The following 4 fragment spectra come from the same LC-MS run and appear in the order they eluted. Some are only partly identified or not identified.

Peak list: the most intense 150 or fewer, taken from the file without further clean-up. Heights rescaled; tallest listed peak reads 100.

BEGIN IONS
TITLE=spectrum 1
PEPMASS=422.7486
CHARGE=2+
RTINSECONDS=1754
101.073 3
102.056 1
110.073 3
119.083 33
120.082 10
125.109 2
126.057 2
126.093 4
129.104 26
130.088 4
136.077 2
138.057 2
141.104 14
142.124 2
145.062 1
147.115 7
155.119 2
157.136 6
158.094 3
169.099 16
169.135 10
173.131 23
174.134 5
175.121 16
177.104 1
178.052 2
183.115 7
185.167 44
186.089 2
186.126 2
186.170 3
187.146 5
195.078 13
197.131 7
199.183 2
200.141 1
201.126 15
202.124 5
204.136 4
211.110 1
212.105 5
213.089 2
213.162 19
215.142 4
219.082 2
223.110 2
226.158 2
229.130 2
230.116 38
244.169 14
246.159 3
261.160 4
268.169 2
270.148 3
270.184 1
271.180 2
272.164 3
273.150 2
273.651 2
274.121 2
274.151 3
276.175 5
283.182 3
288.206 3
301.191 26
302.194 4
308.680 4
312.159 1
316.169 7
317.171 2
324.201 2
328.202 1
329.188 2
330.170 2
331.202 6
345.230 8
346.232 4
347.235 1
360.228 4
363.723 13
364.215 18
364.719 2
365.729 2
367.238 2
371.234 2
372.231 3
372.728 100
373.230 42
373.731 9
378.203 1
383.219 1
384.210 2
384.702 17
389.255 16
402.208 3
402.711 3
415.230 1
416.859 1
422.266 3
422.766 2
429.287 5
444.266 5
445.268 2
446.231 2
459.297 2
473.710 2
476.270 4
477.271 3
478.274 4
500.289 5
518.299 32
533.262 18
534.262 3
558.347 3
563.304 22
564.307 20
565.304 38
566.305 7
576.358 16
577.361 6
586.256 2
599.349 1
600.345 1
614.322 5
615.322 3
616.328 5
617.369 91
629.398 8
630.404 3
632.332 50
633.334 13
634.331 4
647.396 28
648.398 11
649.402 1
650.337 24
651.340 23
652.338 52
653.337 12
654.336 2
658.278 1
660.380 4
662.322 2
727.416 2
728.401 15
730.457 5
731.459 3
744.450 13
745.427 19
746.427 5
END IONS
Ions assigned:
mz,ion
147.115,y1+ +K
244.169,y2+ +P
331.202,y3+ +S
446.231,y4+ +D
533.262,y5+ +S
632.332,y6+ +V
213.162,b2+ +VL
129.104,y1-H2O+
130.088,y1-NH3+
226.158,y2-H2O+
614.322,y6-H2O+
185.167,a2+
186.170,a2+ iso1
534.262,y5+ iso1
615.322,y6-H2O+ iso1
633.334,y6+ iso1
Match: VLVSDSPK
P(correct): 0.90
Runners-up: none
Calculated monoisotopic mass: 843.4702 Da; Order not fixed by the main ion series: V1-L2
Likely co-fragmented peptide: VPAFKPGK, charge 2, m/z 422.26; its peaks: b2+ 197.131, y2+ 204.136, b3+ 268.169, y3+ 301.191, y4+ 429.287, y5+ 576.358, y6+ 647.396, y7+ 744.450

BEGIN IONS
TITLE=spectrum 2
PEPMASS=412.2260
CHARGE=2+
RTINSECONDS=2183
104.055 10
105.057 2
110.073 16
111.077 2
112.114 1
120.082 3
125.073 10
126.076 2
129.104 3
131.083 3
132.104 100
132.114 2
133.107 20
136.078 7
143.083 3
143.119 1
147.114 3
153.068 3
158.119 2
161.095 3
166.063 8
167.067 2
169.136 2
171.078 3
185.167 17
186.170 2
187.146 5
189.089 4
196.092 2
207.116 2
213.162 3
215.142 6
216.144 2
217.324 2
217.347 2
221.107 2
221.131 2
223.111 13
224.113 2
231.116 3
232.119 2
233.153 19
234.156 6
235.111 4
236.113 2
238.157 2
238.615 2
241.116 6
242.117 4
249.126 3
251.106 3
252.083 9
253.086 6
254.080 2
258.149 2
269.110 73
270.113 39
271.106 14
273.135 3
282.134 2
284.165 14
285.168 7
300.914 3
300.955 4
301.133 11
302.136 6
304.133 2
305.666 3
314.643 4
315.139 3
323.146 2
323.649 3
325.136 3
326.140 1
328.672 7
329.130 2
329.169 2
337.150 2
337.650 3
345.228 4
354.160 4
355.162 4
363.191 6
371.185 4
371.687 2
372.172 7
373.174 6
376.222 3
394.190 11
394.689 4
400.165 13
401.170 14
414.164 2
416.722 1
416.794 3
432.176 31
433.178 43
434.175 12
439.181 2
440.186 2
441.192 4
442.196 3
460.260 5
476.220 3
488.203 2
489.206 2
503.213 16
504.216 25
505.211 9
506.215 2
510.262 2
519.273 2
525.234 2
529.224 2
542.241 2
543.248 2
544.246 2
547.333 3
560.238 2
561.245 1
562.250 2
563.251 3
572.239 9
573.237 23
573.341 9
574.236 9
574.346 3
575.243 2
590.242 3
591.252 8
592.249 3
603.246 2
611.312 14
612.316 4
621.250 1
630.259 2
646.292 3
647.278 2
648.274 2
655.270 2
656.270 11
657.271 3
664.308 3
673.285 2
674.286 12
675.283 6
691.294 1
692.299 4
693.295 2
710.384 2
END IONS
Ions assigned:
mz,ion
345.228,y3+ +AVR
460.260,y4+ +D
573.341,y5+ +I
251.106,b2+ +SY
223.111,a2+
136.078,Imm-Y
224.113,a2+ iso1
574.346,y5+ iso1
Match: SYIDAVR
P(correct): 0.80
Runners-up: none

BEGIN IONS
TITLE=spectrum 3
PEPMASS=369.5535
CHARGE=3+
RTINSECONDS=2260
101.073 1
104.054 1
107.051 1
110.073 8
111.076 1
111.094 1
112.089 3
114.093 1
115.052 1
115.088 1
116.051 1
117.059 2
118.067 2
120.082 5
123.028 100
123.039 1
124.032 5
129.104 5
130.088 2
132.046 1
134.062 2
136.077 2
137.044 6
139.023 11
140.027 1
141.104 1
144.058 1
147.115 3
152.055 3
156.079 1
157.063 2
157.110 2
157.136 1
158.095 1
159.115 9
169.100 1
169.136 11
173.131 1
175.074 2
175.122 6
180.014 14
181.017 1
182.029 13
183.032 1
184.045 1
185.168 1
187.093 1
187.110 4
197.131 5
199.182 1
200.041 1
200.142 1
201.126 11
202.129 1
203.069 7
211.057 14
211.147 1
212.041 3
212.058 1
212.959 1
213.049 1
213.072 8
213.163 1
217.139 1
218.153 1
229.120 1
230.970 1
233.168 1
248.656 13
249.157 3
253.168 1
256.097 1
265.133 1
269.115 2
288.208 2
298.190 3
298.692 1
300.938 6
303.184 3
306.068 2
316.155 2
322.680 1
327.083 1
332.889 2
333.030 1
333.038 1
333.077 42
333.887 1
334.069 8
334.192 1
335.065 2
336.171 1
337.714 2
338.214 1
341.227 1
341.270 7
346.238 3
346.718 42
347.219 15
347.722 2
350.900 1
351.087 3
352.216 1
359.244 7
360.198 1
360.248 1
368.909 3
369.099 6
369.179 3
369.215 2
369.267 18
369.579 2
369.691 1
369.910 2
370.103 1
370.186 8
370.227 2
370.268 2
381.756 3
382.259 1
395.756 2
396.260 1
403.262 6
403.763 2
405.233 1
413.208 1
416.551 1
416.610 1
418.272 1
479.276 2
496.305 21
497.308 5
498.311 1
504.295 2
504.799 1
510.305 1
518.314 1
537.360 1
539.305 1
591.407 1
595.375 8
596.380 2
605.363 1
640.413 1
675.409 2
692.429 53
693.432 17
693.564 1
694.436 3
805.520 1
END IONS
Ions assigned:
mz,ion
175.122,y1+ +R
288.208,y2+ +L
359.244,y3+ +A
496.305,y4+ +H
248.656,y4++
595.375,y5+ +V
298.190,y5++
692.429,y6+ +P
346.718,y6++
805.520,y7+ +I
403.262,y7++
504.295,y9++ +SD
187.110,b2+ +VS
157.110,y1-H2O+
158.095,y1-NH3+
479.276,y4-NH3+
675.409,y6-NH3+
169.100,b2-H2O+
159.115,a2+
316.155,int. SDI
334.192,int. PVH
413.208,int. SDIP
518.314,int. PVHAL
110.073,Imm-H
112.089,Imm-R-NH3
111.076,Imm-H iso1
249.157,y4++ iso1
298.692,y5++ iso1
347.219,y6++ iso1
347.722,y6++ iso2
360.248,y3+ iso1
403.763,y7++ iso1
497.308,y4+ iso1
498.311,y4+ iso2
504.799,y9++ iso1
596.380,y5+ iso1
693.432,y6+ iso1
694.436,y6+ iso2
Match: VSDIPVHALR
P(correct): 0.99
Runners-up: none
Calculated monoisotopic mass: 1105.6244 Da; Order not fixed by the main ion series: none

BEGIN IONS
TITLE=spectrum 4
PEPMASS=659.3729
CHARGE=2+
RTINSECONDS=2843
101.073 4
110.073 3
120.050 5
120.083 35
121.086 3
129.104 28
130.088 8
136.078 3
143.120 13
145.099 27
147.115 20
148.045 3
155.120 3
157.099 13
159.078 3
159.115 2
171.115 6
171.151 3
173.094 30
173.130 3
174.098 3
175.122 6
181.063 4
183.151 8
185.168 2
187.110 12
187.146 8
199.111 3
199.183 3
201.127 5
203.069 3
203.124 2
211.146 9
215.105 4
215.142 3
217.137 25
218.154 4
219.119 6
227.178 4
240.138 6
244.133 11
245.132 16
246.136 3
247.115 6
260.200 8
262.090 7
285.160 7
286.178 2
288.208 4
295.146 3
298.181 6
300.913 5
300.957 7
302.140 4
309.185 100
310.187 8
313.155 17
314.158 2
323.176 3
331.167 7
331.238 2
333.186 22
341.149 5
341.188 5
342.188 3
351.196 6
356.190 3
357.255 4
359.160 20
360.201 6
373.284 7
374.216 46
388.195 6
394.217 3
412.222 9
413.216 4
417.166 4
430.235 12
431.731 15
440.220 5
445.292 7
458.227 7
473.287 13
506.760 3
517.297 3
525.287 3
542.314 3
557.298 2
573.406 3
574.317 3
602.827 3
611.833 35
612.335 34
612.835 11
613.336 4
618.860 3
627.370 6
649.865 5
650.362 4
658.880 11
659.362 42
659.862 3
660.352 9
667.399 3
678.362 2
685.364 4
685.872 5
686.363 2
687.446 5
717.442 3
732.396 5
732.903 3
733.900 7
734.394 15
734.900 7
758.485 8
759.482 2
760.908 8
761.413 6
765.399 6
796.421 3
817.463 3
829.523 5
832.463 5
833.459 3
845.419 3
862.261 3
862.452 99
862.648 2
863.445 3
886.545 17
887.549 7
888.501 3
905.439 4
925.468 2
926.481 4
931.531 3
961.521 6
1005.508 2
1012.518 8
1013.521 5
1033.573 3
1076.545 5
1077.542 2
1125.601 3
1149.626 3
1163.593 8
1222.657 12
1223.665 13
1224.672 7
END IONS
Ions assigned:
mz,ion
147.115,y1+ +K
260.200,y2+ +I
373.284,y3+ +L
573.406,y5+ +SI
687.446,y6+ +N
758.485,y7+ +A
829.523,y8+ +A
886.545,y9+ +G
1033.573,y10+ +M[Oxidation]
517.297,y10++
574.317,y11++ +N
171.115,b2+ +GI
285.160,b3+ +N
129.104,y1-H2O+
130.088,y1-NH3+
542.314,y11-CH4SO++
143.120,a2+
627.370,p-CH4SO++
759.482,y7+ iso1
887.549,y9+ iso1
Match: GINM[Oxidation]GAANSILIK
P(correct): 0.90
Runners-up: none
Calculated monoisotopic mass: 1316.7122 Da; Order not fixed by the main ion series: G1-I2, S9-I10
Likely co-fragmented peptide: GVSDVPSFNEIR, charge 2, m/z 660.34; its peaks: b2+ 157.099, y1+ 175.122, b3+ 244.133, y2+ 288.208, b4+ 359.160, b5+ 458.227, y5+ 678.362, y6+ 765.399, y7+ 862.452, y8+ 961.521, y9+ 1076.545

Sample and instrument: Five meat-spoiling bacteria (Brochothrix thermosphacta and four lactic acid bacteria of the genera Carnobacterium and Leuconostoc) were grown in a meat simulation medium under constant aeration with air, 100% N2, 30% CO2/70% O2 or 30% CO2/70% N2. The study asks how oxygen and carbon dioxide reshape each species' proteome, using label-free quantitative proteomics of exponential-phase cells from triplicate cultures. Sample conditions: material: bacterial cells; medium: meat simulation medium; time: exponential growth phase. Enzymatic digestion was performed using trypsin. Run on Q Exactive HF-X, fragmented with HCD.